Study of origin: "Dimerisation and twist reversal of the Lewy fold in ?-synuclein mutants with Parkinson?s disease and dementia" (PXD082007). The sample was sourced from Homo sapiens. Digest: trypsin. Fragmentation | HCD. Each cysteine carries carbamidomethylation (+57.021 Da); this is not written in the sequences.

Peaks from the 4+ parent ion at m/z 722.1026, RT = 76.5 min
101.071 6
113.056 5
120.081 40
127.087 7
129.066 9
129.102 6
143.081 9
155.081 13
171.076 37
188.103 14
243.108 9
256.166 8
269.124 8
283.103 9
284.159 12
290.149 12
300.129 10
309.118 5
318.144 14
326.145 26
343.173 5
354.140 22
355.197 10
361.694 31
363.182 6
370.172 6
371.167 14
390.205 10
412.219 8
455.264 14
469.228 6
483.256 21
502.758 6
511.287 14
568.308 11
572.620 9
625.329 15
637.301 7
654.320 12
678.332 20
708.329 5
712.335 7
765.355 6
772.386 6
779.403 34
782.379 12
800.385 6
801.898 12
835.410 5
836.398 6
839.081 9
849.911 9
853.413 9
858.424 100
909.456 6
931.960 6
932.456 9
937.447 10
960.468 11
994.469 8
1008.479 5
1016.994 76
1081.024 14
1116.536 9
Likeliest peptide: GANGAP[Oxidation]GIAGAP[Oxidation]GFP[Oxidation]GARGP[Oxidation]SGPQGPGGPP[Oxidation]GPK (50%); GANGAP[Oxidation]GIAGAP[Oxidation]GFP[Oxidation]GARGPSGP[Oxidation]QGPGGPP[Oxidation]GPK (10%); anything else (40%)
The doubt is over which residue is modified.
Observed mass: 2884.381 Da
Peaks accounted for for the first candidate: 101.071: a2 | 120.081: imm F | 127.087: internal GP-CO | 129.066: b2 | 129.102: y1-H2O | 143.081: internal P[Oxidation]G-CO | 155.081: internal GP | 171.076: internal P[Oxidation]G | 243.108: b3 | 269.124: internal GPGG | 283.103: b4-NH3 | 284.159: y3-NH3 | 300.129: b4 | 318.144: internal P[Oxidation]GF | 343.173: a5 | 354.140: b5-NH3 | 355.197: internal AP[Oxidation]GI | 361.694: y8++ | 370.172: internal SGPQ | 371.167: b5 | 390.205: y9++ | 412.219: internal P[Oxidation]GIAG | 483.256: internal P[Oxidation]GIAGA | 502.758: y11++ | 511.287: y5 | 568.308: y6 | 572.620: y19+++ | 625.329: y7 | 654.320: b8 | 678.332: y22+++ | 708.329: b9-NH3 | 765.355: b10-NH3 | 779.403: y9 | 782.379: b10 | 801.898: y18++ | 835.410: b11-H2O | 839.081: y28+++ | 849.911: y19-NH3++ | 853.413: b11 | 858.424: y19++ | 931.960: y20++ | 932.456: y20++ iso1 | 960.468: y21++ | 1008.479: y22-NH3++ | 1016.994: y22++ | 1081.024: y24++ | 1116.536: y25++